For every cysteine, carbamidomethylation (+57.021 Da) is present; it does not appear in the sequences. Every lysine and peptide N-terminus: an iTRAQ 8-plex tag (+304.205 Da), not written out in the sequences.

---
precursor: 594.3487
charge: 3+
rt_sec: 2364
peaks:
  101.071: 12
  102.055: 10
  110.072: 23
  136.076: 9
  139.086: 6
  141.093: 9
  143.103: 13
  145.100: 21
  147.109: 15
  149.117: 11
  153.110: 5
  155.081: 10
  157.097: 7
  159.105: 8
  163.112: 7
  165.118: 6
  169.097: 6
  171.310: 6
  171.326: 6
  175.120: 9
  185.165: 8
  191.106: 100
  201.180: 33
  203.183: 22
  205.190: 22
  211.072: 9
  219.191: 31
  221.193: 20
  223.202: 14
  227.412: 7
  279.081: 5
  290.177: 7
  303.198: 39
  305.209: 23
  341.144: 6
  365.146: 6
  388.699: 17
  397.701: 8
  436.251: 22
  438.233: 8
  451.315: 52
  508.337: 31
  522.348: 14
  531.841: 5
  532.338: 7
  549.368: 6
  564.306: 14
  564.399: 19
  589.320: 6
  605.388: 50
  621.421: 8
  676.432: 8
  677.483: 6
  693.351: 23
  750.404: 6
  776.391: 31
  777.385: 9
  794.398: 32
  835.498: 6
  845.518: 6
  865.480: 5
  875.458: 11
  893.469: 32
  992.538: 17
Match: MQETVVLAPGK [very strong]
Modified residues: only the fixed ones; Molecular formula: C65[13C]14H137N19[15N]2O22S; Bonds covered: 10 of 10; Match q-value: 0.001; From protein: PPFIA binding protein 1 (PPFIBP1, A0A452G678); Location: 350-360; Protein's organism: Capra hircus; Observed mass: 1780.024 Da
Fragment annotation: 101.071 imm(Q), 102.055 imm(E), 303.198 y3^2, 305.209 cleaved tag, 436.251 b1, 451.315 y1, 508.337 y2, 564.306 b2, 605.388 y3, 676.432 y4, 693.351 b3, 776.391 b4-H2O, 794.398 b4, 875.458 b5-H2O, 893.469 b5, 992.538 b6

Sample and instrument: Species: Capra hircus. Sample conditions: strain: Anhui white goat; material: ovary; itraq mix: prepubertal and pubertal ovaries. The proteins had been digested by trypsin. The instrument used was Q Exactive HF.